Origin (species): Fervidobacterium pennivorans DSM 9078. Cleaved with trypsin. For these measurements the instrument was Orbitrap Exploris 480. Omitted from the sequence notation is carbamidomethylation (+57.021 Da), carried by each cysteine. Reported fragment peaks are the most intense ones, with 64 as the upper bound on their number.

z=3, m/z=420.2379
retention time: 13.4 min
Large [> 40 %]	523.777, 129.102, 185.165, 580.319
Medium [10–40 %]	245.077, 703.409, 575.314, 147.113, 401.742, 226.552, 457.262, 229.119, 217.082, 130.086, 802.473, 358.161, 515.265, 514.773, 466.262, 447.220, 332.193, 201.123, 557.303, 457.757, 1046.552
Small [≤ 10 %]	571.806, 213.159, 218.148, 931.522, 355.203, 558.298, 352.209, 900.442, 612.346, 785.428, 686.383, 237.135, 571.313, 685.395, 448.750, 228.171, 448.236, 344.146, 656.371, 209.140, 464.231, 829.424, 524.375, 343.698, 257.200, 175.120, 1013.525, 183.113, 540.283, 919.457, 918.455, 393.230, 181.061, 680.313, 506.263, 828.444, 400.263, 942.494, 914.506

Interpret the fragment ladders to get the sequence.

The 3+ precursor at m/z 420.2379 corresponds to a neutral mass of 1257.692 Da.

y series (read from the C-terminus; start 19.018, water plus a proton):
y1 147.113: +128.095 = K
y2 218.148: +71.035 = A
y3 332.193: +114.045 = N
y4 447.220: +115.027 = D
y5 575.314: +128.094 = K
y6 703.409: +128.095 = K
y7 802.473: +99.064 = V
y8 931.522: +129.049 = E
y9 1046.552: +115.030 = D
MH+ exceeds the last y ion by 212.15, corresponding to perhaps L/I + V (order unknown)

Reading, N- to C-terminus: [212.15]DEVKKDNAK (unresolved stretches are given as masses).

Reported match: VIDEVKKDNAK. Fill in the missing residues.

212.15: VI, 212.152 by calculation
Calculated mass 1257.693 Da; observed 1257.692 Da.

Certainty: 0.99
Identified fragments: 147.11 [y(1)], 218.15 [y(2)], 332.19 [y(3)], 447.22 [y(4)], 575.31 [y(5)], 703.41 [y(6)], 352.21 [y(6)++], 802.47 [y(7)], 401.74 [y(7)++], 931.52 [y(8)], 466.26 [y(8)++], 1046.55 [y(9)], 523.78 [y(9)++], 580.32 [y(10)++], 213.16 [b(2)], 129.10 [y(1)-H2O], 130.09 [y(1)-NH3], 201.12 [y(2)-NH3], 557.30 [y(5)-H2O], 685.40 [y(6)-H2O], 686.38 [y(6)-NH3], 343.70 [y(6)-NH3++], 393.23 [y(7)-NH3++], 457.26 [y(8)-H2O++], 514.77 [y(9)-H2O++], 515.27 [y(9)-NH3++], 571.31 [y(10)-H2O++], 571.81 [y(10)-NH3++], 185.17 [a(2)], 217.08 [int. DE-CO], 228.17 [int. VK], 229.12 [int. ID], 245.08 [int. DE], 344.15 [int. DEV], 358.16 [int. IDE]